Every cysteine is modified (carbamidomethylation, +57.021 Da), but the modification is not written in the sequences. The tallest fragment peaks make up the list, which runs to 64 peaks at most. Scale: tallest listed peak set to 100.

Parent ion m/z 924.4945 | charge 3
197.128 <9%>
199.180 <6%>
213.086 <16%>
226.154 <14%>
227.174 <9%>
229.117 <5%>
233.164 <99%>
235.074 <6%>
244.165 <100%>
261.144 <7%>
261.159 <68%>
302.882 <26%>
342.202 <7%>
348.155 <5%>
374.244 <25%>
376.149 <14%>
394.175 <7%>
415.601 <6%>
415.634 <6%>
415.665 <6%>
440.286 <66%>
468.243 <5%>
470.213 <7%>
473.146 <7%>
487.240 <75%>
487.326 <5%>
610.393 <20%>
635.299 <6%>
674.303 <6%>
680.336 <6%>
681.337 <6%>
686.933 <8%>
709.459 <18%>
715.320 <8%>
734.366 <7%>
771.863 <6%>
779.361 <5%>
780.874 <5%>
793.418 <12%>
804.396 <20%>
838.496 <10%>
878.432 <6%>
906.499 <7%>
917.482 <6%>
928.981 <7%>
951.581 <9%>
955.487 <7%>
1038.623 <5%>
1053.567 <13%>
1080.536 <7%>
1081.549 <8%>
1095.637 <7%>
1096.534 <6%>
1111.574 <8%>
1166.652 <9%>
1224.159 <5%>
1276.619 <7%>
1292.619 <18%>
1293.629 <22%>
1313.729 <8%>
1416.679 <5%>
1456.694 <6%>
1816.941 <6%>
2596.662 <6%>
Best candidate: FILLDNTVHLFSM(ox)EGSIEVGIPVPK
Assignment confidence: 0.99
Monoisotopic mass: 2770.4615 Da | Mass error: +0.0 ppm | Backbone bonds with an ion: 14 of 24 | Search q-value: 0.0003 | From protein: Methylcrotonoyl-CoA carboxylase subunit alpha, mitochondrial (Mccc1, Q99MR8)
Identified fragments: 197.128 internal-PV; 199.180 internal-IL-CO; 226.154 y2-H2O; 227.174 internal-IL; 229.117 internal-LD; 233.164 a2; 235.074 internal-SM(ox); 244.165 y2; 261.159 b2; 342.202 internal-LLD; 374.244 b3; 440.286 y4; 487.326 b4; 610.393 y6; 709.459 y7; 838.496 y8; 951.581 y9; 1038.623 y10; 1053.567 b9; 1081.549 b19(2+); 1095.637 y11; 1166.652 b10; 1313.729 b11

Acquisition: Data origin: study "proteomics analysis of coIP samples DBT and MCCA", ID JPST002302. The sample analysed here came from Mus musculus. Conditions of this sample: treatment: anti-MCCA antibody pull-down. Proteins were digested with trypsin. MS instrument: Q Exactive | fragmentation: HCD.